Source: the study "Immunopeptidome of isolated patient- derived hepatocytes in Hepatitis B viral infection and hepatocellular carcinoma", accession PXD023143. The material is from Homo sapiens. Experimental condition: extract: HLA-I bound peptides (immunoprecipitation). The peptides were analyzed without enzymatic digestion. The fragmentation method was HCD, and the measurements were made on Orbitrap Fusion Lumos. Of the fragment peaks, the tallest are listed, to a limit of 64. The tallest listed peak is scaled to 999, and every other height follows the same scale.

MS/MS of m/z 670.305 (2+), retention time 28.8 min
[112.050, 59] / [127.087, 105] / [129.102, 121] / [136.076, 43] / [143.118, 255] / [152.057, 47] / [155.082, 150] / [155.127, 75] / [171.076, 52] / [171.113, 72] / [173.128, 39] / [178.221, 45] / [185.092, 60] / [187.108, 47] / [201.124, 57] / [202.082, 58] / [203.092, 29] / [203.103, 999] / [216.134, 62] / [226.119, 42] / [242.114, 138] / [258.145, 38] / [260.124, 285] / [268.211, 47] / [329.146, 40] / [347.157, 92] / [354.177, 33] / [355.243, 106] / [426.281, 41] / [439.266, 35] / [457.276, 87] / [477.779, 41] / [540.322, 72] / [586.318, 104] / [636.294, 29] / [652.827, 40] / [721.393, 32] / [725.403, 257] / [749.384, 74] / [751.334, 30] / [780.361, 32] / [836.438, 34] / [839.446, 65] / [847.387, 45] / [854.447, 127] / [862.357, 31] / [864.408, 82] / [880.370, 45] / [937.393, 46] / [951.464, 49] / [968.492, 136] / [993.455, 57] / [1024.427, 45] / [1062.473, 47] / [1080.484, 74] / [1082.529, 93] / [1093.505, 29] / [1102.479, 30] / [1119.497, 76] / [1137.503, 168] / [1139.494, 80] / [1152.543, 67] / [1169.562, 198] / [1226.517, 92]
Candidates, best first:
1. ISKQEYDESGPS (very high)
Modified residues: none
Theoretical neutral mass: 1338.5939 Da
Explained intensity: 53%
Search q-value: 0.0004
Observed mass: 1338.595 Da
Order taken from the database: K3-Q4, P11-S12
Peak assignments:
203.103 → y2
260.124 → y3
1137.503 → b10
155.082 → int. GP
242.114 → y3-18
127.087 → int. GP-28
586.318 → b5
347.157 → y4
1226.517 → y11
457.276 → b4
864.408 → b7
1139.494 → y10
1119.497 → b10-18
1080.484 → b9
749.384 → b6
216.134 → int. SK
185.092 → y2-18
993.455 → b8
201.124 → b2
1062.473 → b9-18
847.387 → b7-17
136.076 → imm(Y)
329.146 → y4-18
173.128 → a2
439.266 → b4-18